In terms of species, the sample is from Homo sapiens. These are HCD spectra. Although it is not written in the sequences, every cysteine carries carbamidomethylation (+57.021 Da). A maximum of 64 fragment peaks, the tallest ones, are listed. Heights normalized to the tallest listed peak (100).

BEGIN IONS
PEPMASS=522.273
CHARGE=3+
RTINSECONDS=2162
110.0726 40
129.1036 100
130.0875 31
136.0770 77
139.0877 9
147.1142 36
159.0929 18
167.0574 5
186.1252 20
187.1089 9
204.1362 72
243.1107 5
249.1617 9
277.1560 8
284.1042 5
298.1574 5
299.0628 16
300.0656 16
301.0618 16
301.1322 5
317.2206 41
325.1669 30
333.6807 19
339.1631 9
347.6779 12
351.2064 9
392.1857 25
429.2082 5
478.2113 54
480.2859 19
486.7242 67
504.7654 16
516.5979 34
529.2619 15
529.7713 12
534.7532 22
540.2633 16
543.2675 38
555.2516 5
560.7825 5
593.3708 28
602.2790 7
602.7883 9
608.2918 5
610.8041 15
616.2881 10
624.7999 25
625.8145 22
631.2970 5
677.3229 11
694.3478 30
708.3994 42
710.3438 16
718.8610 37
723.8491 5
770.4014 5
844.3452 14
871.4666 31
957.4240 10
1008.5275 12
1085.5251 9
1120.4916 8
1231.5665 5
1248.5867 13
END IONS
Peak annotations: 147.1142 y(1)+ | 204.1362 y(2)+ | 317.2206 y(3)+ | 480.2859 y(4)+ | 593.3708 y(5)+ | 708.3994 y(6)+ | 871.4666 y(7)+ | 1008.5275 y(8)+ | 504.7654 y(8)++ | 625.8145 y(10)++ | 718.8610 y(11)++ | 694.3478 b(5)+ | 347.6779 b(5)++ | 429.2082 b(6)++ | 486.7242 b(7)++ | 1085.5251 b(8)+ | 543.2675 b(8)++ | 1248.5867 b(9)+ | 624.7999 b(9)++ | 129.1036 y(1)-H2O+ | 130.0875 y(1)-NH3+ | 186.1252 y(2)-H2O+ | 187.1089 y(2)-NH3+ | 710.3438 y(11)-NH3++ | 298.1574 b(2)-NH3+ | 540.2633 b(4)-NH3+ | 677.3229 b(5)-NH3+ | 339.1631 b(5)-NH3++ | 478.2113 b(7)-NH3++ | 534.7532 b(8)-NH3++ | 1231.5665 b(9)-NH3+ | 616.2881 b(9)-NH3++ | 516.5979 precursor-NH3+++ | 243.1107 int NQ | 249.1617 int LY-CO | 277.1560 int LY | 301.1322 int WN | 392.1857 int YDL | 555.2516 int YDLY | 110.0726 immonium H | 136.0770 immonium Y | 159.0929 immonium W
Interpretation: KWNQHYDLYIGK (prob. 99%)
Calculated monoisotopic mass: 1563.7834 Da | Matched intensity: 82% | Taxon: Homo sapiens